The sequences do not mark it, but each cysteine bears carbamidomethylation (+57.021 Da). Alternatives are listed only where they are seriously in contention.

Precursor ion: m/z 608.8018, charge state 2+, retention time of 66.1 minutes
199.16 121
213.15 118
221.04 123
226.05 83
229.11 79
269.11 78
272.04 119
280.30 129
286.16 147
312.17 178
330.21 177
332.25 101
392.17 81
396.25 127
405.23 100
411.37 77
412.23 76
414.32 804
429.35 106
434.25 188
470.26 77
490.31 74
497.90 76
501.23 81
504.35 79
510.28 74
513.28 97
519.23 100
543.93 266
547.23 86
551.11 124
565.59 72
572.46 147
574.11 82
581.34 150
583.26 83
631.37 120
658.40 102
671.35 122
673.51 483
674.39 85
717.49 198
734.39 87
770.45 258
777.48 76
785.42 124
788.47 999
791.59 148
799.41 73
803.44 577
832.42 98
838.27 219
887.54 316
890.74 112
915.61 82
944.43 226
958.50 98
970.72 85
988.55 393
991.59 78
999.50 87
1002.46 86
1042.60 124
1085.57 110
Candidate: MPTVDSGDPVAK [99%]
Modifications: none
Measured neutral mass: 1215.589 Da
Matched peaks:
b2 229.11
b3-18 312.17
b3 330.21
y4-18 396.25
b4-18 411.37
y4 414.32
b4 429.35
b6 631.37
y7 673.51
y7 iso1 674.39
y8-18 770.45
b8-18 785.42
y8 788.47
b8 803.44
y9 887.54
y10 988.55
b10 999.50
a11 1042.60
y11 1085.57

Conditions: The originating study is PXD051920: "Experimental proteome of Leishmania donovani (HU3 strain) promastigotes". The sample under study is from Leishmania donovani. Experimental condition: strain: HU3; material: promastigote cells; time: mid-logarithmic growth phase; medium: RPMI with 10% fetal bovine serum and hemin. Protein cleavage by trypsin. Spectra were acquired on LTQ Orbitrap Velos. Fragment masses are of low resolution, good to about 0.5 m/z.